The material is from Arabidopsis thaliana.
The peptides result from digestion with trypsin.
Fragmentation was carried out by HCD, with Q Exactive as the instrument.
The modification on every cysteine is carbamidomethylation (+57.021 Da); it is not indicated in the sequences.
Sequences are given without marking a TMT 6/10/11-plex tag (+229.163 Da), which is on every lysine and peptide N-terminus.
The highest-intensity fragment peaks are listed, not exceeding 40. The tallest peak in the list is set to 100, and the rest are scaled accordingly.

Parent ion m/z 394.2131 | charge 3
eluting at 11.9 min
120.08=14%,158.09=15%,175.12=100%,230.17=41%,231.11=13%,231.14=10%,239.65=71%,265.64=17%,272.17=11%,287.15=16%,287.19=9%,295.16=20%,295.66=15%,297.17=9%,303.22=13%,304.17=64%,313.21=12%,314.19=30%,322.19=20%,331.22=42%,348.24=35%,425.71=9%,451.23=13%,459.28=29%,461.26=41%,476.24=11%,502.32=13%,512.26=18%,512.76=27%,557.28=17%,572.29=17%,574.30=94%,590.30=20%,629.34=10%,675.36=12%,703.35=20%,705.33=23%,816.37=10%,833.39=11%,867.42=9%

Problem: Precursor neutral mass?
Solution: First m/z − 1.00728, then × 3: 1179.617 Da.

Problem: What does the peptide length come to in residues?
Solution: A total of 7 residues.

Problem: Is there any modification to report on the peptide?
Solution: No modifications to list.

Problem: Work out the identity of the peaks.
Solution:
175.12: y(1) +R
239.65: y(3) 2+ +FR
304.17: y(4) 2+ +E
425.71: y(6) 2+ +QD
331.22: b(1) +T
459.28: b(2) +Q
574.30: b(3) +D
703.35: b(4) +E
158.09: y(1)-NH3
313.21: y(2)-H2O
314.19: y(2)-NH3
461.26: y(3)-NH3
231.14: y(3)-NH3 2+
590.30: y(4)-NH3
295.16: y(4)-H2O 2+
295.66: y(4)-NH3 2+
705.33: y(5)-NH3
557.28: b(3)-NH3
833.39: b(5)-NH3
303.22: a(1)
120.08: imm(F)
230.17: whole tag

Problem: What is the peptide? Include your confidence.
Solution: TQDEFRR (99%)